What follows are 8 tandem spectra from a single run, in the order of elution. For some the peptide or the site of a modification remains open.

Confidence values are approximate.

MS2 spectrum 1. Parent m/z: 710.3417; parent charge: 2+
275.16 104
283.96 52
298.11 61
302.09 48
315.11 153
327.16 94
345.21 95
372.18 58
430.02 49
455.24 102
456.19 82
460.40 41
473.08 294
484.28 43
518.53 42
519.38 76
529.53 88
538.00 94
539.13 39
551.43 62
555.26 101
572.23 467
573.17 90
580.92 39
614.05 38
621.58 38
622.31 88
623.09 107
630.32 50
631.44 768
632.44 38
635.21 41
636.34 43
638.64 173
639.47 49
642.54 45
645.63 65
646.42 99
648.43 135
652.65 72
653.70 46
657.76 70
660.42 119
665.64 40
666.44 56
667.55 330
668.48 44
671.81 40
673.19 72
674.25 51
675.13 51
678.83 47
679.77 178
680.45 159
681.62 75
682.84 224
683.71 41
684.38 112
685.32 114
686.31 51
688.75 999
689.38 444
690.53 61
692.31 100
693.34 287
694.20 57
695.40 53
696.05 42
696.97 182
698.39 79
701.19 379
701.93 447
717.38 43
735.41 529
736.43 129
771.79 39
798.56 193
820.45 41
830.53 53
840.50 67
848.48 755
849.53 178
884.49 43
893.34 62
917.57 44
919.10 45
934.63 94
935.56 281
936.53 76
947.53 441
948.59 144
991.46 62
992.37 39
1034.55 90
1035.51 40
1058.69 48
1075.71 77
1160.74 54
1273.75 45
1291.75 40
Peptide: (+43.01)-DWQVISEEDKK - tentative
Fragment matches: 631.44 is y10++, 848.48 is y7, 735.41 is y6, 572.23 is b4, 947.53 is y8, 701.19 is prec-H2O++, 473.08 is b3, 849.53 is y7 isotope, 948.59 is y8 isotope, 648.43 is y5, 736.43 is y6 isotope, 685.32 is b5, 275.16 is y2, 455.24 is b3-H2O, 555.26 is b4-NH3, 345.21 is b2, 327.16 is b2-H2O, 573.17 is b4 isotope, 622.31 is y10-H2O++, 519.38 is y4, 830.53 is y7-H2O, 686.31 is b5 isotope, 630.32 is y5-H2O, 1273.75 is b10, 884.49 is b7-NH3, 717.38 is y6-H2O

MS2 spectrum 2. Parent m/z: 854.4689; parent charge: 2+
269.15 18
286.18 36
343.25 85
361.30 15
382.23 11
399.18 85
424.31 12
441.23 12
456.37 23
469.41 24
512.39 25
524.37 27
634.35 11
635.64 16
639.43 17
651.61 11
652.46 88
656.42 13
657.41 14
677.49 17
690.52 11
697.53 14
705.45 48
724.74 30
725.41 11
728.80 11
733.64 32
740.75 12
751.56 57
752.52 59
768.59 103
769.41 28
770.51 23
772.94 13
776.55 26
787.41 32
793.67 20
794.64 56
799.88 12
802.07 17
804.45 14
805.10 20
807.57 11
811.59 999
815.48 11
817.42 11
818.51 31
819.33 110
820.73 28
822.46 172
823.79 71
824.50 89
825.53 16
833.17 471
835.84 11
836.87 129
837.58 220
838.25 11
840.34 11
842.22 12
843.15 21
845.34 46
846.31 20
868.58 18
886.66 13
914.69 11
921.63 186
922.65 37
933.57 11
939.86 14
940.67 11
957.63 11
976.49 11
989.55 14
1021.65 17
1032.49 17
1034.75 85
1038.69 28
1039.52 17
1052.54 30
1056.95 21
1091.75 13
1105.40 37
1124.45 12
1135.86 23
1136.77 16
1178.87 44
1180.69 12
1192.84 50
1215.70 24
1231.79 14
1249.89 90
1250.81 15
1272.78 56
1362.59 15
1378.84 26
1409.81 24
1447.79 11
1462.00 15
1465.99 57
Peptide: (+43.01)-KASEGGTIVAVQYTIK - leaning; alternatively K(+43.01)ASEGGTIVAVQYTIK - doubtful
Same sequence; the site is what is uncertain.
Fragment matches, assuming the first: 921.63 is y8, 822.46 is y7, 1249.89 is y12, 652.46 is y5, 343.25 is y3-H2O, 1034.75 is y9, 1465.99 is y14, 751.56 is y6, 1192.84 is y11, 922.65 is y8 isotope, 787.41 is b8, 1038.69 is b11-H2O, 524.37 is y4, 1378.84 is y13, 1135.86 is y10, 1039.52 is b11-H2O isotope, 1136.77 is y10 isotope, 1250.81 is y12 isotope

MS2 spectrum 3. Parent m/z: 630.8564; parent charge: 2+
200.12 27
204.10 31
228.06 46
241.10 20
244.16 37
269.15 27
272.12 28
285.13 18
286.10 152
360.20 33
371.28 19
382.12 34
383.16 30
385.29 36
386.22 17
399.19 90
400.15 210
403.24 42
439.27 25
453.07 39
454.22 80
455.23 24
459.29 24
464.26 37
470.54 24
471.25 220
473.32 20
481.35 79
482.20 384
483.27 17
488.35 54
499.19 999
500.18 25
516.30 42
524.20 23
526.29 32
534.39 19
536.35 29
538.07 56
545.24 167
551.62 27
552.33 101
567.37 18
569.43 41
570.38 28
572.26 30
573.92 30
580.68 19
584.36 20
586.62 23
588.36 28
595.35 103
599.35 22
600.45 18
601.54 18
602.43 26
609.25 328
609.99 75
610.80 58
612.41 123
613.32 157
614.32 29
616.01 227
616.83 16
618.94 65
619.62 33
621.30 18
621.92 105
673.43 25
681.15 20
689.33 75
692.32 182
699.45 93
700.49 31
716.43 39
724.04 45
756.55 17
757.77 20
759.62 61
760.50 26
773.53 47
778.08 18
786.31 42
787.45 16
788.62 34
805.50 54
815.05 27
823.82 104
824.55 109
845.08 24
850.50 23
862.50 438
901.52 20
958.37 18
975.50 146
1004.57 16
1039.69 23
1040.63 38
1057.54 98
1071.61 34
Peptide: GGK(+43.01)IGLFGGAGVGK - tentative; alternatively (+43.01)-GGKIGLFGGAGVGK - doubtful
Same sequence; the site is what is uncertain.
Fragment matches, assuming the first: 862.50 is y10, 471.25 is y6-NH3, 692.32 is y8, 545.24 is y7, 286.10 is b3, 975.50 is y11, 621.92 is prec-H2O++, 552.33 is b6-NH3, 1057.54 is b12, 399.19 is b4, 805.50 is y9, 773.53 is b8, 569.43 is b6, 716.43 is b7, 382.12 is b4-NH3, 360.20 is y4, 204.10 is y2, 269.15 is b3-NH3, 439.27 is b5-NH3

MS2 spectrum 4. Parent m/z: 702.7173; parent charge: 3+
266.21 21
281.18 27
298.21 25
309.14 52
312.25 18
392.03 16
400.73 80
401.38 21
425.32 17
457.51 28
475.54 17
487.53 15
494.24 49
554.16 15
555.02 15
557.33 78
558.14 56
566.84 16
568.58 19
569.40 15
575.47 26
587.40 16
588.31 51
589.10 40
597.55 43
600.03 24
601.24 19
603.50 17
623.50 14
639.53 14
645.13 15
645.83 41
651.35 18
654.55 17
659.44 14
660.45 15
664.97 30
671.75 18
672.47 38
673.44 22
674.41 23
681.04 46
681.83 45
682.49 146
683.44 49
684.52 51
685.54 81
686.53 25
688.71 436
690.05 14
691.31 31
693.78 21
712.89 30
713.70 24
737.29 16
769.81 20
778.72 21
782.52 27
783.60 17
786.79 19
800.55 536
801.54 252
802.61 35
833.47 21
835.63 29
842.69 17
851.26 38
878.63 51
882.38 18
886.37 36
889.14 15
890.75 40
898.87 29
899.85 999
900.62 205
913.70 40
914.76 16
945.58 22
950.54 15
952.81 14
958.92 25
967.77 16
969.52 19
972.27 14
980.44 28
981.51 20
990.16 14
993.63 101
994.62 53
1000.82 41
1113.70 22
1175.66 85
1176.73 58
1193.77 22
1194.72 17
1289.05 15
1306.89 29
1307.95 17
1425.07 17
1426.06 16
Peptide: (+43.01)-AGHPYIPVDLSIPSERIAK - leaning
Fragment matches: 899.85 is y16++, 800.55 is y7, 801.54 is y7 isotope, 682.49 is b6, 993.63 is b9, 1175.66 is b11-H2O, 685.54 is y6-H2O, 400.73 is y7++, 1176.73 is b11-H2O isotope, 994.62 is b9 isotope, 878.63 is b8, 683.44 is b6 isotope, 597.55 is b11++, 1000.82 is y9, 913.70 is y8, 851.26 is y15++, 1306.89 is b12, 457.51 is y8++, 281.18 is a3, 1113.70 is y10, 1193.77 is b11, 769.81 is y14++, 1307.95 is b12 isotope, 1194.72 is b11 isotope, 914.76 is y8 isotope

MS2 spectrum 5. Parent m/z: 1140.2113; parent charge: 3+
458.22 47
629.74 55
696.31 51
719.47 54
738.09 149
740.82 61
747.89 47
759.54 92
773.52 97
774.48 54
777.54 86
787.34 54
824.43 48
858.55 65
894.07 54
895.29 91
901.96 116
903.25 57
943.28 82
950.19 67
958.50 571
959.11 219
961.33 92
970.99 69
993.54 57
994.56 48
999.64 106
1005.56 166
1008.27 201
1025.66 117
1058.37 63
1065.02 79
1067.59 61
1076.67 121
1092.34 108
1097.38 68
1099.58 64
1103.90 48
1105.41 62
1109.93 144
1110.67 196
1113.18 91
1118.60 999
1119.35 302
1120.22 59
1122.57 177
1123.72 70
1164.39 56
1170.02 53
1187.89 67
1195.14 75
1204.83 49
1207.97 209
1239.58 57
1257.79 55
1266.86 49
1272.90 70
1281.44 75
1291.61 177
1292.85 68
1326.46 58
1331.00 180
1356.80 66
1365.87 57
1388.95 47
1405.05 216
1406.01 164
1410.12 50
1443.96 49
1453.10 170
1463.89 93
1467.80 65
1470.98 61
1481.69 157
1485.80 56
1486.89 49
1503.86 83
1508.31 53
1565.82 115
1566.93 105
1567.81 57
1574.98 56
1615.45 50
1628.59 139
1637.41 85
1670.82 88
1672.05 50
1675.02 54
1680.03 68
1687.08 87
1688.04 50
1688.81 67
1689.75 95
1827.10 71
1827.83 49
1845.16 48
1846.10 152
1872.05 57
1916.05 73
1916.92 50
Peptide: (+57.02)-SAIANAEHNYEMDANNLVISQAFVDEGPTLK - tentative; alternatively SAIANAEH(+57.02)NYEMDANNLVISQAFVDEGPTLK - doubtful; alternatively SAIANAE(+57.02)HNYEMDANNLVISQAFVDEGPTLK - doubtful
Same sequence; the site is what is uncertain.
Fragment matches, assuming the first: 958.50 is b17++ or y18++, 1207.97 is b22++, 1008.27 is b18++, 1110.67 is b10-H2O, 1331.00 is b24++, 1291.61 is y12, 1453.10 is b26++ or y26++, 1005.56 is y9, 1076.67 is y10, 901.96 is b16++, 1092.34 is y30+++, 759.54 is y7, 1670.82 is b15-H2O, 1503.86 is y14, 1281.44 is b23++, 1688.81 is b15, 858.55 is y8, 1239.58 is b11-H2O, 1257.79 is b11, 696.31 is b7-H2O, 1204.83 is y11, 1845.16 is y17, 458.22 is y4

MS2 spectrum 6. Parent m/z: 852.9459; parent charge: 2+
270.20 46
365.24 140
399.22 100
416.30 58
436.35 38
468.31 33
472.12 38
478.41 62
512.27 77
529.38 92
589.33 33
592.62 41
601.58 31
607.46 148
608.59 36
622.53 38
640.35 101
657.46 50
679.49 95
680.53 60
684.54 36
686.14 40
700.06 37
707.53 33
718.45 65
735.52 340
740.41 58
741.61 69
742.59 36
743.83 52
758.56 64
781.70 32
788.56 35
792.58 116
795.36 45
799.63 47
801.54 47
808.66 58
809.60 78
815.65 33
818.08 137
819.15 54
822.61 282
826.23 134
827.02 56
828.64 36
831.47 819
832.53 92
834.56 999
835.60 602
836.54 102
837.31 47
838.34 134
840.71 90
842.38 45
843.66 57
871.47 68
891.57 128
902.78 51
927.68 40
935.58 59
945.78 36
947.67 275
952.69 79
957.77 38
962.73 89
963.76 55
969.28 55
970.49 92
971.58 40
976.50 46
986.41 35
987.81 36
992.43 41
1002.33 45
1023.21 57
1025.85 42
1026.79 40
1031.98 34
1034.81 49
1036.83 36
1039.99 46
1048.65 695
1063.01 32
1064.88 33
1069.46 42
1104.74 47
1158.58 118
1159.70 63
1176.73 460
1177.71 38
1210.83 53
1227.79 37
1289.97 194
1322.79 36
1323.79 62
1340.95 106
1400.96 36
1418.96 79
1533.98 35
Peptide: (+43.01)-KDELQTIVQELSMK - leaning; alternatively K(+43.01)DELQTIVQELSMK - doubtful
Same sequence; the site is what is uncertain.
Fragment matches, assuming the first: 834.56 is y7, 1048.65 is y9, 835.60 is y7 isotope, 1176.73 is y10, 735.52 is y6, 947.67 is y8, 1289.97 is y11, 607.46 is y5, 365.24 is y3, 1340.95 is b11, 640.35 is b5-NH3, 399.22 is b3-NH3, 970.49 is b8, 529.38 is b4, 952.69 is b8-H2O, 1418.96 is y12, 512.27 is b4-NH3, 871.47 is b7, 718.45 is y6-NH3, 758.56 is b6, 1323.79 is b11-NH3, 478.41 is y4, 416.30 is b3, 740.41 is b6-H2O, 657.46 is b5, 270.20 is b2-NH3, 971.58 is b8 isotope, 1177.71 is y10 isotope, 1227.79 is b10, 1322.79 is b11-H2O, 608.59 is y5 isotope, 1533.98 is y13

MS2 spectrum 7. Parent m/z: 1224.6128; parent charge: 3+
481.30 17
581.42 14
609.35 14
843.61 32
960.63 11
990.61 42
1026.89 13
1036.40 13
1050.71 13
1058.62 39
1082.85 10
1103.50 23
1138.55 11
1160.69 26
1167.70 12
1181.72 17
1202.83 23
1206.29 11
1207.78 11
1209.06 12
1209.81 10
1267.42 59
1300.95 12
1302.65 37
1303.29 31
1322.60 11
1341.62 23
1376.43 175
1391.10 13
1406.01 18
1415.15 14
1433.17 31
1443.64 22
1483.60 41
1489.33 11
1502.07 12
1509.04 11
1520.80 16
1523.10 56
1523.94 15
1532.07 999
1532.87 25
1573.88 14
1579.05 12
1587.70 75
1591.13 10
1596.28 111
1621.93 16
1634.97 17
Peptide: GYFIQPTIFADVDEN(+0.98)ARLMQEEIFGPVVAIC(+57.02)K - tentative; alternatively GYFIQPTIFADVDENARLMQ(+0.98)EEIFGPVVAIC(+57.02)K - doubtful
Fragment matches, assuming the first: 1532.07 is y27++, 1376.43 is y24++, 1596.28 is y28++, 990.61 is y9, 843.61 is y8, 1303.29 is y23++, 1433.17 is y25++, 1160.69 is y20++, 1341.62 is b23++, 1443.64 is b25++

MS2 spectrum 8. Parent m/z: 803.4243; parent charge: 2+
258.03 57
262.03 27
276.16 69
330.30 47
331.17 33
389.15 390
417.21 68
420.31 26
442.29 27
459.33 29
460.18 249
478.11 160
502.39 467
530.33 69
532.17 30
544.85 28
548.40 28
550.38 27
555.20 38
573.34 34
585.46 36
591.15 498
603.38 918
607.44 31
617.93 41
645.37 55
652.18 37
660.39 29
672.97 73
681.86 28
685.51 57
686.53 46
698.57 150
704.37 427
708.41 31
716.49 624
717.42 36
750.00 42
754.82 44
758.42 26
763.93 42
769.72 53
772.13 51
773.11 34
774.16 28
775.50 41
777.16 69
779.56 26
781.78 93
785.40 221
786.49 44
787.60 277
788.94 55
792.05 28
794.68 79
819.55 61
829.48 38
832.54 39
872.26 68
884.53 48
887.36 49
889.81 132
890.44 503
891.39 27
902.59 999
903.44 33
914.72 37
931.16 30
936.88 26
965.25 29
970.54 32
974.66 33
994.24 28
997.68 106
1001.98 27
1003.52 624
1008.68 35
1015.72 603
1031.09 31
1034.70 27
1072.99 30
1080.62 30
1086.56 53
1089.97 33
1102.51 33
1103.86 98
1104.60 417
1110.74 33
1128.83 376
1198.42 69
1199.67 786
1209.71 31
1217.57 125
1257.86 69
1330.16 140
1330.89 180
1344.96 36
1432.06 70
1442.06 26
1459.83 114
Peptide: (+43.01)-MSSELLDALTILEK - fairly confident
Fragment matches: 902.59 is y8, 603.38 is y5, 1199.67 is b11-H2O, 716.49 is y6, 1003.52 is b9, 1015.72 is y9, 890.44 is b8, 591.15 is b5, 502.39 is y4, 704.37 is b6, 1104.60 is b10, 389.15 is y3, 1128.83 is y10, 787.60 is y7, 460.18 is b4-H2O, 1330.89 is b12, 478.11 is b4, 698.57 is y6-H2O, 1217.57 is b11, 1459.83 is b13, 997.68 is y9-H2O, 1257.86 is y11, 276.16 is y2, 819.55 is b7, 1086.56 is b10-H2O, 884.53 is y8-H2O, 585.46 is y5-H2O, 717.42 is y6 isotope, 573.34 is b5-H2O, 903.44 is y8 isotope, 1110.74 is y10-H2O, 262.03 is b2, 891.39 is b8 isotope

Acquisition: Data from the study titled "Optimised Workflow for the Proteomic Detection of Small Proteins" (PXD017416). The sample analysed here came from Bacillus subtilis subsp. subtilis str. 168. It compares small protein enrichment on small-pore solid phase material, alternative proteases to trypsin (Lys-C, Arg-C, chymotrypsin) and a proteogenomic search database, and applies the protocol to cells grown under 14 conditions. Recorded for this sample: strain: 168 trp+; material: cells; extract: Lys-C digest; method: LTQ Orbitrap Elite, CID. The digestion used trypsin. Precursor fragmentation: CID. Fragment tolerance: 0.5 m/z.